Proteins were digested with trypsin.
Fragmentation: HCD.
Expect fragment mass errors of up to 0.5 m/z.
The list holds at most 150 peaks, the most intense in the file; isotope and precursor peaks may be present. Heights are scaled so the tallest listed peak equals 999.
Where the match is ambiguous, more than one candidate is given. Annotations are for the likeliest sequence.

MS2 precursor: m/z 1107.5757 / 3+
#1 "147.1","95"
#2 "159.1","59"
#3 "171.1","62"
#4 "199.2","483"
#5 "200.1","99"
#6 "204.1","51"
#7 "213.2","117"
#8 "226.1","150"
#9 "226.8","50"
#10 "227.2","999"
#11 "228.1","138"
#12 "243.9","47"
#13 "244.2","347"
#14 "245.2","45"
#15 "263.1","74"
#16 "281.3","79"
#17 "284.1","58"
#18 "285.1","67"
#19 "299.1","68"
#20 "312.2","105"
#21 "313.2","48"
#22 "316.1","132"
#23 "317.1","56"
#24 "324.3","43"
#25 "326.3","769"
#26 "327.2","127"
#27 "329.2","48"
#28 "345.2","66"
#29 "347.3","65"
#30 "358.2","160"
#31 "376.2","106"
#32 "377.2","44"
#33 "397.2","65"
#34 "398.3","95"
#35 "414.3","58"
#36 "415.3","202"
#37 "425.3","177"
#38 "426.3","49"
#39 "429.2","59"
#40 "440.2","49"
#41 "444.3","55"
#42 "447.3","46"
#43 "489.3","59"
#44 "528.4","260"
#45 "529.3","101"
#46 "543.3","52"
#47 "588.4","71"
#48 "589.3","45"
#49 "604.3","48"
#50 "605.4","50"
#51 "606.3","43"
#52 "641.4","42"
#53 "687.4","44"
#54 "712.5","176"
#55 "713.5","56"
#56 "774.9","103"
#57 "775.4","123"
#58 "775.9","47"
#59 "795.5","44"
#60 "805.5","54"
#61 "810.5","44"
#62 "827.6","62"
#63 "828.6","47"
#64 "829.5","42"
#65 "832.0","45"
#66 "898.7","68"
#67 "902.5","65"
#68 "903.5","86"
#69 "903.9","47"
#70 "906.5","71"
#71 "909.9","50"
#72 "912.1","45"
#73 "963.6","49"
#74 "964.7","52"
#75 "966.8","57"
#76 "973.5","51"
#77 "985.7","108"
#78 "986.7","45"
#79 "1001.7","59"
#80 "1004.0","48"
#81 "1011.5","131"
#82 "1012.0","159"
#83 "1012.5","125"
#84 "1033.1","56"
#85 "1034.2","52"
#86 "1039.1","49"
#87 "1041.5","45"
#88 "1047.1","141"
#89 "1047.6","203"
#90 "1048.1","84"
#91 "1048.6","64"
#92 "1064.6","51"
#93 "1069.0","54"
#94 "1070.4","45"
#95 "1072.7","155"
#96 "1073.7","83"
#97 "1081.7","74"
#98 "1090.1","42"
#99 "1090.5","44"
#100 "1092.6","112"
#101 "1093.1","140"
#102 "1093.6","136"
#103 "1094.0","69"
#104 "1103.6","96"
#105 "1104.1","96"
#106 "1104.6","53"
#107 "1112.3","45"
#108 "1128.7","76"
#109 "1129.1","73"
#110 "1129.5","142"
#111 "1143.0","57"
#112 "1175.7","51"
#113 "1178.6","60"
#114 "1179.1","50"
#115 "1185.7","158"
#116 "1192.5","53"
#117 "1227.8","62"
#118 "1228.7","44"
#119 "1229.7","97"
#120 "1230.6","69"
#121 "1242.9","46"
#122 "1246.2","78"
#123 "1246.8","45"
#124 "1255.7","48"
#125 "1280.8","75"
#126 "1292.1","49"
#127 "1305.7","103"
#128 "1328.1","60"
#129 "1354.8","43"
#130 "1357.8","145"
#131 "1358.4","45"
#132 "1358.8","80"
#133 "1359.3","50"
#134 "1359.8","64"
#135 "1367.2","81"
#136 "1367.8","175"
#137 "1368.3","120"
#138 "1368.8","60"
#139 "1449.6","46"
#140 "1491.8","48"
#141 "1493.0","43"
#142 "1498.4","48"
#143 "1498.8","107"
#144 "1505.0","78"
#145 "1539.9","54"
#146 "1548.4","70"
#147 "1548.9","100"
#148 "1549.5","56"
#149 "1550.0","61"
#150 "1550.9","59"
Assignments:
- b2, 227.2
- b3, 326.3
- a2, 199.2
- y2, 244.2
- y5, 528.4
- y4, 415.3
- b4, 425.3
- y7, 712.5
- y3, 358.2
- y12, 1185.7
- y11 or a9, 1072.7
- y2-H2O, 226.1
- y14, 1357.8
- b16^2+, 1011.5
- b4^2+, 213.2
- y10, 985.7
- y5 M+1, 529.3
- y4-NH3, 398.3
- y1, 147.1
- y24^2+, 1367.2
- b5, 588.4
- y8, 827.6
- immonium W, 159.1
- y19^2+, 1033.1
- y7 M+1, 713.5
- b4 M+1, 426.3
- y26^2+, 1498.4
- y10 M+1, 986.7
- y8-NH3, 810.5
- y6, 641.4
Rank 1: LLVVYPWTQRFFEHFGDLSSADAILGNPK (confidence 0.99)
Monoisotopic mass: 3319.7030 Da
Mass error: +0.7 ppm
Cleavages seen: 17 of 28
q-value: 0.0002
Observed mass: 3319.705 Da
Order not shown by the fragments: P6-R10, F11-F15, L18-S19, S20-A21